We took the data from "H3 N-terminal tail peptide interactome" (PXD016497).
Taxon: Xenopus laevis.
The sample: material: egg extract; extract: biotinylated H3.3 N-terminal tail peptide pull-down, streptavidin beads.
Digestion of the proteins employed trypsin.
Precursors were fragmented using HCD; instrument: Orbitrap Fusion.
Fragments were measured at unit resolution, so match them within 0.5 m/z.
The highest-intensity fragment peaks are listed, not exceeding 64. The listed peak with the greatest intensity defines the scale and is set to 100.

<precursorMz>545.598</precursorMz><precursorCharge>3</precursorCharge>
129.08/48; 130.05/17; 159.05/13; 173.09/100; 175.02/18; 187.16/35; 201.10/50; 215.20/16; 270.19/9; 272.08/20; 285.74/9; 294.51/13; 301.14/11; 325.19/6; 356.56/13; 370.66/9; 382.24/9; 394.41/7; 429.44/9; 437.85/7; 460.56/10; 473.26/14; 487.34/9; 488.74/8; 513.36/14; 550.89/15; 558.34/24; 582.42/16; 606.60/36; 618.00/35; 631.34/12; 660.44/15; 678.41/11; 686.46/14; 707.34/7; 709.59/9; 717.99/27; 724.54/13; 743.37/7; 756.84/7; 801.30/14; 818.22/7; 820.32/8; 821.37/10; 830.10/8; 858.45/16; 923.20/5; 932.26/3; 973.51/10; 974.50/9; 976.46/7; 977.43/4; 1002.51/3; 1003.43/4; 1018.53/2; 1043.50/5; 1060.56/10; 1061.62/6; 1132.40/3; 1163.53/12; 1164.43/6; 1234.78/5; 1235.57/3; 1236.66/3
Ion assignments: 473.26 = y4; 686.46 = y6 +VN; 801.30 = y7 +D; 858.45 = y8 +G; 973.51 = y9 +D; 487.34 = y9^2; 325.19 = y9^3; 1060.56 = y10 +S; 1163.53 = y11 +C; 582.42 = y11^2; 618.00 = y12^2 +A; 717.99 = y14^2 +AE; 201.10 = b2 +SL; 272.08 = b3 +A; 129.08 = y1-H2O; 1043.50 = y10-NH3; 173.09 = a2; 1061.62 = y10 iso1; 1164.43 = y11 iso1
Hits: {"SLAEACSDGDVNAVRK": "99%"}
PTMs: none
Calculated monoisotopic mass: 1633.7730 Da
Explained intensity: 47%
Measured neutral mass: 1633.772 Da